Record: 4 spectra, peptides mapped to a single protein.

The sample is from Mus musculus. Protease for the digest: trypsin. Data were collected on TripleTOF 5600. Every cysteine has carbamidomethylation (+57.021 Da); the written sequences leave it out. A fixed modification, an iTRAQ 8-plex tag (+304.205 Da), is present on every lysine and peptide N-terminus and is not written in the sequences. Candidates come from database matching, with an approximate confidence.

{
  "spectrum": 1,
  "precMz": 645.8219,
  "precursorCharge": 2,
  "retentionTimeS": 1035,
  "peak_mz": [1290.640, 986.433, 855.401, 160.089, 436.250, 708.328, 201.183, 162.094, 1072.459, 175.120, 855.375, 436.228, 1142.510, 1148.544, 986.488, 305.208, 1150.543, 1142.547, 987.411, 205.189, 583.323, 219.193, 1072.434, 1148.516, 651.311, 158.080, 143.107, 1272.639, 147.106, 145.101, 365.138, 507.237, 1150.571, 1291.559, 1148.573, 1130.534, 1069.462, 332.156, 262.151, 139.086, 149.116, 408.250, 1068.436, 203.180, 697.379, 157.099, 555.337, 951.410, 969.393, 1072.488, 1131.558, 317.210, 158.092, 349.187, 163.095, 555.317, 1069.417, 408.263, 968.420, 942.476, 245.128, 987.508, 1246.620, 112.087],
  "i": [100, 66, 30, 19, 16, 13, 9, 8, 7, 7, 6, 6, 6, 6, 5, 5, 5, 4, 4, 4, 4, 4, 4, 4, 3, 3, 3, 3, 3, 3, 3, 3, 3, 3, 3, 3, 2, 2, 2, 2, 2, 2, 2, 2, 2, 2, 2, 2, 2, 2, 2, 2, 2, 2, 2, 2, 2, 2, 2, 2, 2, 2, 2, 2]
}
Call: MFGGSGTSSR
How sure: 0.99
Ion assignments: Imm-R-NH3 = 112.087 | y1-NH3 = 158.092 | y1 = 175.120 | y2-NH3 = 245.128 | y2 = 262.151 | y3-NH3 = 332.156 | y3 = 349.187 | a1 = 408.263 | b1 = 436.250 | a2 = 555.317 | b2 = 583.323 | y7 = 651.311 | y8 = 708.328 | y9 = 855.401 | b7 = 942.476 | prec = 1290.640

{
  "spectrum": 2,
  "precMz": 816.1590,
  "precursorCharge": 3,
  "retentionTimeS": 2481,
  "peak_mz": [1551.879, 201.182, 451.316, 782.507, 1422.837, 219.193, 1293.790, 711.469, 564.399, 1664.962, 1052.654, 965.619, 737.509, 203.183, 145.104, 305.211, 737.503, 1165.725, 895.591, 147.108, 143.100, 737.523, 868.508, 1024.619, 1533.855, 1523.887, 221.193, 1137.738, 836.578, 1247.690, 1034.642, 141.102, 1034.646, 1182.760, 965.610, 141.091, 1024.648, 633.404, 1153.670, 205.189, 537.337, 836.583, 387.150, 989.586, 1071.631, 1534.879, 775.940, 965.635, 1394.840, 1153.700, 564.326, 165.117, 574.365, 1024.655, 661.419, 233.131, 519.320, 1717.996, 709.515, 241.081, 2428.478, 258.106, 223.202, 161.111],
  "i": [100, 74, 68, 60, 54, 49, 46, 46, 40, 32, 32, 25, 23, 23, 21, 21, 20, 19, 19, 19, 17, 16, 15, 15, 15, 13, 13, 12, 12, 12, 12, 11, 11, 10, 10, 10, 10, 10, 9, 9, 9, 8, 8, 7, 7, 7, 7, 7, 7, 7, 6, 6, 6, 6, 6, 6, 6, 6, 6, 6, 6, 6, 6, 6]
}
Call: KVESLQEEIAFLK
How sure: 0.99
Ion assignments: int QE = 258.106 | intact tag = 305.211 | int QEE = 387.150 | y1 = 451.316 | y2 = 564.399 | b5-H2O 2+ = 574.365 | a1 = 709.515 | y3 = 711.469 | b1 = 737.509 | y4 = 782.507 | b2 = 836.583 | b10 2+ = 868.508 | y5 = 895.591 | b3 = 965.619 | b12-H2O 2+ = 989.586 | a4 = 1024.655 | b4-H2O = 1034.646 | b4 = 1052.654 | a5 = 1137.738 | y7 = 1153.670 | b5 = 1165.725 | b6 = 1293.790 | a7 = 1394.840 | b7 = 1422.837 | a8 = 1523.887 | b8-H2O = 1533.855 | b8 = 1551.879 | b9 = 1664.962 | b10-H2O = 1717.996

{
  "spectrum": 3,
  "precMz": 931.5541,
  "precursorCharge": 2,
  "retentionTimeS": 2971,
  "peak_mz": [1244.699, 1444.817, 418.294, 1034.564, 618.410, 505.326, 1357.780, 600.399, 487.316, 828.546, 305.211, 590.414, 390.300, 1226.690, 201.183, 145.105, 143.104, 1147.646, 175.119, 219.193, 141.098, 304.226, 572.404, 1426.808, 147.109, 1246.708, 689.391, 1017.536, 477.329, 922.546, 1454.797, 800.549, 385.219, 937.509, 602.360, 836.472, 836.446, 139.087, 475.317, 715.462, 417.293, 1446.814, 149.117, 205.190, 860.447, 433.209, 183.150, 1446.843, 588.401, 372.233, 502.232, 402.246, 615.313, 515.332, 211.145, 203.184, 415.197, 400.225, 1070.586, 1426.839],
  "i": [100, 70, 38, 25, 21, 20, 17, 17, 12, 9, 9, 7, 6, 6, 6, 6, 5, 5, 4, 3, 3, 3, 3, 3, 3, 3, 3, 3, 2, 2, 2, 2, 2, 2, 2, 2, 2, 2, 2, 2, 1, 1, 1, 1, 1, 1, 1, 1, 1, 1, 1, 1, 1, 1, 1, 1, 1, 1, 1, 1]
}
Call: ISLPLPTFSSLNLR
How sure: 0.99
Ion assignments: y1 = 175.119 | int LP-CO = 183.150 | int LP = 211.145 | intact tag = 305.211 | y3-NH3 = 385.219 | a1 = 390.300 | y3 = 402.246 | b1 = 418.294 | int PTFS = 433.209 | a2 = 477.329 | b2-H2O = 487.316 | b2 = 505.326 | y4 = 515.332 | a3 = 590.414 | b3-H2O = 600.399 | y5 = 602.360 | b3 = 618.410 | y6 = 689.391 | b4 = 715.462 | a5 = 800.549 | b5 = 828.546 | y7 = 836.472 | prec-H2O 2+ = 922.546 | y8 = 937.509 | y9-NH3 = 1017.536 | y9 = 1034.564 | y10 = 1147.646 | y11-H2O = 1226.690 | y11 = 1244.699 | y12 = 1357.780 | y13-H2O = 1426.808 | y13 = 1444.817

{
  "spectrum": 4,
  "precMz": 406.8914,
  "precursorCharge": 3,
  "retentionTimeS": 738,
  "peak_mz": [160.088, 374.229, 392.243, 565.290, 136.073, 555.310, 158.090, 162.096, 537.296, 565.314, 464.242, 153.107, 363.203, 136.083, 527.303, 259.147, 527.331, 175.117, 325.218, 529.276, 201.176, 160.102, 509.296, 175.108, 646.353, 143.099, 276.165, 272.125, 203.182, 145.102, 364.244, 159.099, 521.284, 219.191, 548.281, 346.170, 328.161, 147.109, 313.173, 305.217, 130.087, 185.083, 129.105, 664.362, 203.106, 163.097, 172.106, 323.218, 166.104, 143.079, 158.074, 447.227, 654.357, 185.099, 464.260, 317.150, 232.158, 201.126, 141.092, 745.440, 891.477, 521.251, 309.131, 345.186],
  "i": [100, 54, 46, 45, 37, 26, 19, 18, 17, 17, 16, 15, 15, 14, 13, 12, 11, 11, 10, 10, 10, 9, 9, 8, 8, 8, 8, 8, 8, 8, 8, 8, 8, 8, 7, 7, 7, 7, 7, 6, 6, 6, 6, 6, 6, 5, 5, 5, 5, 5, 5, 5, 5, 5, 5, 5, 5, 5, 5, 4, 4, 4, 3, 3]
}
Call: SYVTTSTR
How sure: 0.99
Ion assignments: Imm-Y = 136.073 | y1-NH3 = 158.090 | y1 = 175.117 | y2 = 276.165 | y3-H2O = 345.186 | y3-NH3 = 346.170 | y3 = 363.203 | a1 = 364.244 | b1 = 392.243 | y4-NH3 = 447.227 | y4 = 464.242 | a2 = 527.303 | b2-H2O = 537.296 | b2 = 555.310 | y5 = 565.290 | y6-H2O = 646.353 | y6 = 664.362

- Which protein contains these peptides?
  Vimentin (Vim, P20152).

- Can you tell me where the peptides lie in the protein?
  MFGGSGTSSR (14-23), SYVTTSTR (29-36), KVESLQEEIAFLK (223-235), ISLPLPTFSSLNLR (411-424).

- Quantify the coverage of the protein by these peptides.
  In residues: 45 of 466, or 10%.